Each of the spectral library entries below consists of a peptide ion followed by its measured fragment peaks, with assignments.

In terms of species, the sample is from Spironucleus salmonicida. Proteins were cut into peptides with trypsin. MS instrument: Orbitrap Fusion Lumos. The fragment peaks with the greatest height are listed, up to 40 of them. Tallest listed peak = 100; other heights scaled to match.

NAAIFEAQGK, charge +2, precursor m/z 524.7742
122.081 65
129.102 15 y1-H2O
158.091 42 a2
186.086 73 b2
257.123 80 b3
332.190 17 y3
359.026 18
403.226 19 y4
485.293 18
494.823 13
495.001 13
495.117 14
532.269 23 y5
679.337 100 y6
691.808 14
759.413 17
792.422 85 y7
863.457 58 y8
892.414 15
970.294 19
970.399 17
Probability: 99%

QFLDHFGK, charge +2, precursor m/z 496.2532
120.081 87 imm F
122.081 100
129.102 27 y1-H2O
130.086 12 y1-NH3
147.112 19 y1
183.112 14
187.144 77
199.180 10
204.134 19 y2
215.138 38
230.128 14
231.112 24
248.138 16 a2
253.092 7 internal-DH
253.140 15
281.112 75
295.114 7
351.201 31 y3
366.177 5 internal-LDH
395.227 13
400.160 7 internal-DHF
478.241 15
479.243 35
486.234 22 b4-H2O
487.246 46 precursor-H2O^2+
487.743 52 precursor-NH3^2+
488.263 48 y4
508.308 10
596.281 12
603.287 29 y5
623.291 19 b5-H2O
624.284 5
637.351 4
716.369 22 y6
732.385 13
766.395 15
767.388 6
893.389 13
970.040 4
970.136 10
Probability: 99%

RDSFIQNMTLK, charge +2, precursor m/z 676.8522
122.081 11
129.102 27 y1-H2O
130.086 15 y1-NH3
147.112 26 y1
194.868 12
260.196 16 y2
300.011 16
361.244 18 y3
431.213 31 b7^2+
495.936 20
496.404 24
506.233 16 b4
519.399 21
529.737 17
537.942 19
571.800 39
574.474 88
577.505 17
603.462 67
616.869 36
619.319 61 b5
619.586 100
657.084 63
667.844 84 precursor-H2O^2+
747.374 22 b6
777.229 19
861.419 64 b7
881.870 19
971.788 22
971.911 28
972.007 25
992.464 31 b8
1076.497 28
1093.509 67 b9
1206.592 53 b10
Probability: 99%